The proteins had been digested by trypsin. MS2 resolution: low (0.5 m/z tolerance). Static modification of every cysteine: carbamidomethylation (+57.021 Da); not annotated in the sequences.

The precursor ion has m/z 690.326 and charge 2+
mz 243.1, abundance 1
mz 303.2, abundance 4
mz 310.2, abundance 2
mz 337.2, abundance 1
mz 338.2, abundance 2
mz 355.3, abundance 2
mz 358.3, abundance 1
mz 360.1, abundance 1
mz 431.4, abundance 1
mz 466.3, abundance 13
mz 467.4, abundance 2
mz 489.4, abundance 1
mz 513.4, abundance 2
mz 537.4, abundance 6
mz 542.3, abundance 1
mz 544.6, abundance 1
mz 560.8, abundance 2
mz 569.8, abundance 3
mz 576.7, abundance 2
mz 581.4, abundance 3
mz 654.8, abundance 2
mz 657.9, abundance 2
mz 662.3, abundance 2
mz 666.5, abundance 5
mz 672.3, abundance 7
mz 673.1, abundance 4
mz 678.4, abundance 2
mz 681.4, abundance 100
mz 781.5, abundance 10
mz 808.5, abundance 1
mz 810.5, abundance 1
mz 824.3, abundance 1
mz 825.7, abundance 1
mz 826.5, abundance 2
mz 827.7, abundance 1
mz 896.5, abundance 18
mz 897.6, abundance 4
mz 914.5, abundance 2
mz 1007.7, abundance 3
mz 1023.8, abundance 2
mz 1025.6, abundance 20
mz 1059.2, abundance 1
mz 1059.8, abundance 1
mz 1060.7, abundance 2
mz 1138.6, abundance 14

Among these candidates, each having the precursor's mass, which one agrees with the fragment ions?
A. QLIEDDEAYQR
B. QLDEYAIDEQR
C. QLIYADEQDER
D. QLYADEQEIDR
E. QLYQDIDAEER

A

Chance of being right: 99%
Ion assignments:
y2: 303.2
y4: 537.4
y5: 666.5
y6: 781.5
y7: 896.5
y8: 1025.6
y9: 1138.6
y9^2+: 569.8
y8-18: 1007.7
y9-18^2+: 560.8
b3-17: 338.2
b5-18: 581.4
y3 or b4-18: 466.3
prec-18^2+: 681.4